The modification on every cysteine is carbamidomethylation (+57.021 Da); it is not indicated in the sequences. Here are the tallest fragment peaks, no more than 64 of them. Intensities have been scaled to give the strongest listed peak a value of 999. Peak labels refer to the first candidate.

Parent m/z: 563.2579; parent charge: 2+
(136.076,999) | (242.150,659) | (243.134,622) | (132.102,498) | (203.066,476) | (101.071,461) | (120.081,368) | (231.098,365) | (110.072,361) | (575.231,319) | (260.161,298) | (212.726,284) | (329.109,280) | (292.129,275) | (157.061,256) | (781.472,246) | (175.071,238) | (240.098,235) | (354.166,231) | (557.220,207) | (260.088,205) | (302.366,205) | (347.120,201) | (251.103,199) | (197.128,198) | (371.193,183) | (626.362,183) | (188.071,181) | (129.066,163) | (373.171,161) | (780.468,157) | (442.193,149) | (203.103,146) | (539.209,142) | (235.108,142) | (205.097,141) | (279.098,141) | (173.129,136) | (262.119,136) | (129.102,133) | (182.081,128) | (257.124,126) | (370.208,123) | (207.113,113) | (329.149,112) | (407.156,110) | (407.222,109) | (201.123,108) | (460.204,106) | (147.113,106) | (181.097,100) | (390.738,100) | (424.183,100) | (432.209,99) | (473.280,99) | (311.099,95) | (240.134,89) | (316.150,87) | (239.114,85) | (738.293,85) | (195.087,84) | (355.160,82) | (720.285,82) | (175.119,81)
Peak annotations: 101.071 -> Q immonium, 132.102 -> y1, 136.076 -> Y immonium, 175.071 -> a2, 203.066 -> b2, 242.150 -> y2-H2O, 243.134 -> y2-NH3, 260.088 -> b3, 260.161 -> y2, 316.150 -> internal-SLD, 329.109 -> b4-H2O, 347.120 -> b4, 370.208 -> y3-H2O, 371.193 -> y3-NH3, 373.171 -> internal-DGSL, 407.156 -> internal-DYQ, 432.209 -> a5, 442.193 -> b5-H2O, 460.204 -> b5, 557.220 -> b6-H2O, 575.231 -> b6, 720.285 -> b7-H2O, 738.293 -> b7
Possible identities:
1. SDGSLDYQQL - firm
Molecular formula: C47H72N12O20
Monoisotopic mass: 1124.4986 Da
Mass error: +2.4 ppm
Bonds covered: 8 of 9
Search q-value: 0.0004
Residues the ladder does not order: S1-D2

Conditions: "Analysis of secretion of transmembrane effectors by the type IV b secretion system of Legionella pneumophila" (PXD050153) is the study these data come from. The sample under study is from Legionella pneumophila. The protease used was trypsin. Tandem mass spectra were obtained on Q Exactive by means of HCD fragmentation.